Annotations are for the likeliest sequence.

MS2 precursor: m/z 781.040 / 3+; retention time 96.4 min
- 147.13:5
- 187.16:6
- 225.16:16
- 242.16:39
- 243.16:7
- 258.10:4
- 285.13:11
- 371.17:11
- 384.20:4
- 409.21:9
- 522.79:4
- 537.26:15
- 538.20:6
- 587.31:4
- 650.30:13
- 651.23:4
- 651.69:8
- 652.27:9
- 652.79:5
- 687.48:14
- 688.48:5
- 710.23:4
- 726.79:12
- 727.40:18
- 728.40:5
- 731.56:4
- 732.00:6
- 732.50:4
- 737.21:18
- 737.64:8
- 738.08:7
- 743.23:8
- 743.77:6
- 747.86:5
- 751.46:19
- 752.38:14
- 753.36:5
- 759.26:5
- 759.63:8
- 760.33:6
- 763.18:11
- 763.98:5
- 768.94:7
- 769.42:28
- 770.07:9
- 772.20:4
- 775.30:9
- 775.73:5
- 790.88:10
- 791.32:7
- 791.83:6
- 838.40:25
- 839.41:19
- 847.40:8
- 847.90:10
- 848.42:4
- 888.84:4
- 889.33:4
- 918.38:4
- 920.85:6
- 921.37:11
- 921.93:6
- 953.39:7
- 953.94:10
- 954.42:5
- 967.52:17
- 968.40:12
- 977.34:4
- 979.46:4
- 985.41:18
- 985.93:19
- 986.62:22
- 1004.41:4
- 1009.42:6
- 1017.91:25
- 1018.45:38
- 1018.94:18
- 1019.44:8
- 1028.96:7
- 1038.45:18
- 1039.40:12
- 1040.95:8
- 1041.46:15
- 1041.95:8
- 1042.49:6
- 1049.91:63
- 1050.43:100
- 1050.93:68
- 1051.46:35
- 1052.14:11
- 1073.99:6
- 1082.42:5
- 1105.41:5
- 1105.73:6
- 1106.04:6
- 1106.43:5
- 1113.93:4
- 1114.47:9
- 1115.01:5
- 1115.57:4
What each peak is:
225.16 → b2-17
242.16 → b2
371.17 → b3
409.21 → y3
537.26 → y4
538.20 → y4 13C
650.30 → y5
651.23 → y5 13C
652.27 → b10^2
726.79 → y12^2
751.46 → y6
760.33 → b6
775.30 → prec-18^3
791.32 → y13^2
838.40 → y7
847.90 → y14^2
889.33 → b7
921.37 → y15^2
967.52 → y8
968.40 → y8 13C
985.93 → y16^2
1038.45 → y9
1039.40 → y9 13C
1041.46 → y17-18^2
1050.43 → y17^2
1114.47 → y18^2
Matches:
* LQEEM(ox)LQ(deam)REEAESTLQSFR - weak, 50%
* LQEEM(ox)LQREEAESTLQSFR at M+1 - very weak, 35%
* other - very weak, 15%
Protein: Vimentin (Vim, P20152); Protein's organism: Mus musculus; Neutral mass: 2340.098 Da

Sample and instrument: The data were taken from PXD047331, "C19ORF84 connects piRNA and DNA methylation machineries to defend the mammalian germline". The biological material was derived from Mus musculus. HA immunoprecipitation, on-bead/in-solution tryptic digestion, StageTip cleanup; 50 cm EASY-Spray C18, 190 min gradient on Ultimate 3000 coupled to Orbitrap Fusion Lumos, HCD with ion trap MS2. The digest was prepared with trypsin. These are HCD spectra acquired on Orbitrap Fusion Lumos. MS2 resolution: low (0.5 m/z tolerance).